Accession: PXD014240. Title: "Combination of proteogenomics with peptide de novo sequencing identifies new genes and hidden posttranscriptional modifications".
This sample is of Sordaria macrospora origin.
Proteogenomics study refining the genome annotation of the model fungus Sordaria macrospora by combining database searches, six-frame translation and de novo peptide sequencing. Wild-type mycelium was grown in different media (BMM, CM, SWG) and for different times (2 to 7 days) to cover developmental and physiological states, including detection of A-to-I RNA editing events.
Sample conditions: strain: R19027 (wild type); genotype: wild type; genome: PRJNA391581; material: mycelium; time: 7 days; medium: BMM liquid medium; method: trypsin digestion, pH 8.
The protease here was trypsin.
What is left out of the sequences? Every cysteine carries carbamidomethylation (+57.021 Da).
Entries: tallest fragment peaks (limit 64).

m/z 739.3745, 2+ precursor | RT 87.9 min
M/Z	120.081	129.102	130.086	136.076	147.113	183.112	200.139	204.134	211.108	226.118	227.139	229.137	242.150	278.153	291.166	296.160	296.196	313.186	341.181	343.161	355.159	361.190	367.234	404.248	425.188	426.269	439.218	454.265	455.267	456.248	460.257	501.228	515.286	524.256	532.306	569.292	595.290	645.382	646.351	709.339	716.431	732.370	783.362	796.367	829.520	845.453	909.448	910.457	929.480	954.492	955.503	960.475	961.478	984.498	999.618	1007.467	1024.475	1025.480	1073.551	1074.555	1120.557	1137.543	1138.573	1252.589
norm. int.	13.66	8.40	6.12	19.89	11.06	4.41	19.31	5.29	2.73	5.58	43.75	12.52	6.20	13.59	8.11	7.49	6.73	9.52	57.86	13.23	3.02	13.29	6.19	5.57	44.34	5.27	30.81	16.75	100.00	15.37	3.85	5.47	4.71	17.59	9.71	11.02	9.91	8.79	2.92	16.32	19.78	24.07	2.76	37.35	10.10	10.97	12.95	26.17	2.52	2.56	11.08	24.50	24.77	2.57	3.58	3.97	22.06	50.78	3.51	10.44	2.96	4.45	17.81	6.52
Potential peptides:
- (+42.01)-ALNLDLSNAVM(+15.99)MK	95%
PTMs: acetylation on the N-terminus and oxidation on M11
Formula: C62H108N16O21S2
Theoretical neutral mass: 1476.7316 Da
Backbone bonds with an ion: 11 of 12
From protein: T-complex protein 1 subunit epsilon (SMACR_06155, A0A8S8ZFU0)
Location: 2-14
Protein's organism: Sordaria macrospora
Measured neutral mass: 1476.734 Da
Stretches of unproven order: A1-L2
Ion assignments: 147.113 y1; 278.153 y2; 425.188 y3; 524.256 y4; 595.290 y5; 709.339 y6; 796.367 y7; 909.448 y8; 1024.475 y9; 227.139 b2; 341.181 b3; 454.265 b4; 569.292 b5; 954.492 b9; 129.102 y1-18; 130.086 y1-17; 361.190 y3-64; 460.257 y4-64; 732.370 y7-64; 845.453 y8-64; 960.475 y9-64; 313.186 a3; 426.269 a4; 343.161 int(NLD); 456.248 int(LNLD); 961.478 y9-64 M+1